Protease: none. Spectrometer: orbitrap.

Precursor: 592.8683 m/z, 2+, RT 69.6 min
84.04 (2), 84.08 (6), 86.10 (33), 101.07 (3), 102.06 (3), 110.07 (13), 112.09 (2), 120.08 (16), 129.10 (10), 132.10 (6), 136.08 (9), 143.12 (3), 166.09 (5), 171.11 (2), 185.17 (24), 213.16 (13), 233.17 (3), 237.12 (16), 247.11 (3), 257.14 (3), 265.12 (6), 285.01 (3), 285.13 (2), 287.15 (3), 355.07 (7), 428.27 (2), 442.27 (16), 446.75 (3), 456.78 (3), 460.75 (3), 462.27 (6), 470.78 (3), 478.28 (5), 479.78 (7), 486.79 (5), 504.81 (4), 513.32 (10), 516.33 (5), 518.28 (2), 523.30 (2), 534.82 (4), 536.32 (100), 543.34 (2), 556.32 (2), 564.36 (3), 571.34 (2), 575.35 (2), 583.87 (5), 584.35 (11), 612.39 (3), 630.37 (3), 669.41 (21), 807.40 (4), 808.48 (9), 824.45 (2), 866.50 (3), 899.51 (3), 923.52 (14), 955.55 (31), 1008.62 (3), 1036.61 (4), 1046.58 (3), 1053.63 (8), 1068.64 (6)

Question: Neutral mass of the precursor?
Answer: With 1.00728 as the proton mass, (m/z − 1.00728) × 2 = 1183.722 Da.

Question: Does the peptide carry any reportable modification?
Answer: No, none.

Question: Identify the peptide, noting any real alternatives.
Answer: VLFRGGPRGLL
Match confidence: 0.99

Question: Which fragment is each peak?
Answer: 86.10 is imm L/I, 112.09 is imm R-17, 120.08 is imm F, 132.10 is y(1), 143.12 is internal-GL-28, 171.11 is internal-GL, 185.17 is a(2), 213.16 is b(2), 442.27 is b(8)^2, 462.27 is b(9)-17^2, 470.78 is b(9)^2, 478.28 is y(9)-17^2, 486.79 is y(9)^2, 516.33 is b(4), 534.82 is y(10)-17^2, 543.34 is y(10)^2, 556.32 is b(5)-17, 583.87 is p-18^2, 584.35 is p-17^2, 612.39 is y(6), 630.37 is b(6), 669.41 is y(7), 808.48 is y(8)-17, 866.50 is b(8)-17, 923.52 is b(9)-17, 955.55 is y(9)-17, 1036.61 is b(10)-17, 1053.63 is b(10), 1068.64 is y(10)-17

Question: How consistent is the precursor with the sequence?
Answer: From the calculated m/z, 592.8668, an error of +2.6 ppm follows.